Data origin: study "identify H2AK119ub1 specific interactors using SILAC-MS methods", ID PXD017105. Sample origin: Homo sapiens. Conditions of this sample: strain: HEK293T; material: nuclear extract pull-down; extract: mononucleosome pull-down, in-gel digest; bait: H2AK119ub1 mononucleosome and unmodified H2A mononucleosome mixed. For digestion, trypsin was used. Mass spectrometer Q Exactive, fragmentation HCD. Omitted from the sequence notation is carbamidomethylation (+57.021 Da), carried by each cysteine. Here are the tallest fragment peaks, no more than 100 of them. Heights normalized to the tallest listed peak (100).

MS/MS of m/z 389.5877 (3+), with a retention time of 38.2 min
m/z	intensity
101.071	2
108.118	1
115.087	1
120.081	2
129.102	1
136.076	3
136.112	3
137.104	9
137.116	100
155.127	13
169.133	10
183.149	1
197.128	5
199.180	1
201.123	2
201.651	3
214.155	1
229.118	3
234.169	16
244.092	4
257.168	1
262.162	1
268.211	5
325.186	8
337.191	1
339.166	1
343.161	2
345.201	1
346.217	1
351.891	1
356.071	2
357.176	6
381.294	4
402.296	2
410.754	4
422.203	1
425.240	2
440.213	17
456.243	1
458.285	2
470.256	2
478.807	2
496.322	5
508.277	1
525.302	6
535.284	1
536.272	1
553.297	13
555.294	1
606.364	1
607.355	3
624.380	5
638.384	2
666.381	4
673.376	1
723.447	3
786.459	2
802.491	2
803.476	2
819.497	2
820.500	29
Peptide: IPVEVQKLLK
Probability: 0.60
Alternatives: anything else (0.40)
Observed mass: 1165.741 Da
Ion assignments: 101.071: imm(Q), 129.102: y1-H2O, 183.149: a2, 351.891: y9(3+), 478.807: y8(2+), 638.384: a6, 666.381: b6